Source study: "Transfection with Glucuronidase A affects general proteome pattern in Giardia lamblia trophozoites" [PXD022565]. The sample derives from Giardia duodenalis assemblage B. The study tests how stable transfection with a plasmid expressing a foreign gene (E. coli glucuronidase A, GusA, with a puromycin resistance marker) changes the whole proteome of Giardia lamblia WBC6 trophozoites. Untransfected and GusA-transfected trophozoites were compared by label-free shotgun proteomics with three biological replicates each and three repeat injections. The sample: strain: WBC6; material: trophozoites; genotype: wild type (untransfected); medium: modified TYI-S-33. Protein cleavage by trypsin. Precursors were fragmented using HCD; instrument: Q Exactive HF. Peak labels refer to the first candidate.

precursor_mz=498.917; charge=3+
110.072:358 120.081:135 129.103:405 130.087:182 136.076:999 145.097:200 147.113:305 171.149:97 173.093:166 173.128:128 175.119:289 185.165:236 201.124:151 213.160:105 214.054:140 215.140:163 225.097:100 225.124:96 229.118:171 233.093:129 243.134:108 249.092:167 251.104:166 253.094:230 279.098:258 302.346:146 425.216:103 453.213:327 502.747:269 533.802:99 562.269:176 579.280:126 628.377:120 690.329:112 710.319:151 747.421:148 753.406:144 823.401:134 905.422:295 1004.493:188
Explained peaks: 175.119 y1 +R | 425.216 y3 +YS | 562.269 y4 +H | 690.329 y5 +Q | 905.422 y7 +SQ | 453.213 y7++ | 1004.493 y8 +V | 502.747 y8++ | 279.098 b2 +YD | 251.104 a2 | 185.165 int LV-CO | 201.124 int DL-CO | 213.160 int LV | 229.118 int DL | 110.072 H immonium | 136.076 Y immonium
Possible identities:
* YDLVVSQQHYSR - 0.99
Molecular formula: C66H99N19O21
Share of listed intensity explained: 52%
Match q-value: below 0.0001
Protein's organism: Giardia duodenalis
Measured neutral mass: 1493.729 Da
Order not shown by the fragments: Y1-D2, L3-V4, S6-Q7, Y10-S11